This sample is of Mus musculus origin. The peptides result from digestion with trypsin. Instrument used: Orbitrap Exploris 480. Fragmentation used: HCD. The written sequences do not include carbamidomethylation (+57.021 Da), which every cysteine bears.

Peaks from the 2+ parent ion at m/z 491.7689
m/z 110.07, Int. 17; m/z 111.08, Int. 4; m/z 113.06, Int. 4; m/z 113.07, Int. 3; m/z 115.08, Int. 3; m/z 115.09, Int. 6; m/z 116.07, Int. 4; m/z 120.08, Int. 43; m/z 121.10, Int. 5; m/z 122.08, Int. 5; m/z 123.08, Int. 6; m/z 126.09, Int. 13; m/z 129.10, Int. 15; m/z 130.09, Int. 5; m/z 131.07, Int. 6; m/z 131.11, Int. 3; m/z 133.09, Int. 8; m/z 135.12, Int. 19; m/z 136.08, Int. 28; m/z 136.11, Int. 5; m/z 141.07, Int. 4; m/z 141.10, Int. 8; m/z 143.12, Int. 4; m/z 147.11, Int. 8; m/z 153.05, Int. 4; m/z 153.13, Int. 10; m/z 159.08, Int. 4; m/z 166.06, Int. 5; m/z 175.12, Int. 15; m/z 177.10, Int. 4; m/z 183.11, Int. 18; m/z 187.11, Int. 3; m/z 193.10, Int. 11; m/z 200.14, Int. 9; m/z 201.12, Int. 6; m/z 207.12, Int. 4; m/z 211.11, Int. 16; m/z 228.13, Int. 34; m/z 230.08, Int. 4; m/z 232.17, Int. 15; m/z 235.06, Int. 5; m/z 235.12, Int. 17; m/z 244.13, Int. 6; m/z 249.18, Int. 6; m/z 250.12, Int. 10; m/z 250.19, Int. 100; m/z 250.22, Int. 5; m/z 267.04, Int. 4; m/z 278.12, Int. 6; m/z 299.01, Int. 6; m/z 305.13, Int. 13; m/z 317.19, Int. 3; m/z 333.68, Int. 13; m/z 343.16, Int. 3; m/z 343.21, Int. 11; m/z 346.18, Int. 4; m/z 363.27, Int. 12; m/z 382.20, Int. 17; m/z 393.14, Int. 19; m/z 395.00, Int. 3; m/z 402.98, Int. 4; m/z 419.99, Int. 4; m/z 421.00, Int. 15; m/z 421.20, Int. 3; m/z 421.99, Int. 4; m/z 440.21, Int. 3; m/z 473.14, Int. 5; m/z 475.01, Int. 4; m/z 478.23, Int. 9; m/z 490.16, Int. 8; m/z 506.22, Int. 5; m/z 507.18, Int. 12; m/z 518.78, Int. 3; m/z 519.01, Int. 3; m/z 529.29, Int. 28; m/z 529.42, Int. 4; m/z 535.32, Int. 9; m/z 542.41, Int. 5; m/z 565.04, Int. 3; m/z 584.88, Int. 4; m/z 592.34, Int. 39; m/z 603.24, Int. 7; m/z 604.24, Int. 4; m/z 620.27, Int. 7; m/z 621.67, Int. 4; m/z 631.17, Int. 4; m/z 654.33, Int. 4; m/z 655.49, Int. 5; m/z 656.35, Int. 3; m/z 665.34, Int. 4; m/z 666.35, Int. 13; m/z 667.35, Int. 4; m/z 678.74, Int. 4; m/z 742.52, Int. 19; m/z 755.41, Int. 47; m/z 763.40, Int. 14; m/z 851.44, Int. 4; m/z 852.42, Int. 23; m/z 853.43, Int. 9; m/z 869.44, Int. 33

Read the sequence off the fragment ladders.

The uncharged mass of the precursor at m/z 491.7689 (2+) is 981.523 Da.

y series read C-terminus first; origin at water plus a proton (19.018):
y1 153.13: +134.11 = K(+6.02)
y2 250.19: +97.06 = P
y3 363.27: +113.08 = L/I
y5 535.32: +172.05 = a gap consistent with D + G
y6 592.34: +57.02 = G
y7 755.41: +163.07 = Y
y8 869.44: +114.03 = N
Subtracting the last y ion from MH+: 113.09 = L/I

Series: b; read from: N-terminus; start: a proton (1.007):
b2 228.13: +227.12 = a gap consistent with A + R, or L/I + N, or Q + V
b 620.27: +392.14 = an unresolved gap
What is left from the last b ion to MH+ less water: 344.25 = an unresolved gap

Result: LNYG[172.05 Da]LPK(+6), incomplete where a mass is shown. L = Leu or Ile.

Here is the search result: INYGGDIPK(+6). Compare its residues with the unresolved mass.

- GD: calculated 172.048, observed 172.05
The peptide's calculated mass is 981.523 Da.

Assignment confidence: secure
Assignments: 135.12: y1-H2O, 136.08: immonium Y, 136.11: y1-NH3, 153.13: y1, 200.14: a2, 211.11: b2-NH3, 228.13: b2, 230.08: internal-GGD, 232.17: y2-H2O, 250.19: y2, 278.12: internal-YGG, 343.16: internal-GGDI, 363.27: y3, 393.14: internal-YGGD, 535.32: y5, 592.34: y6, 603.24: b6-NH3, 620.27: b6, 755.41: y7, 851.44: y8-H2O, 852.42: y8-NH3, 869.44: y8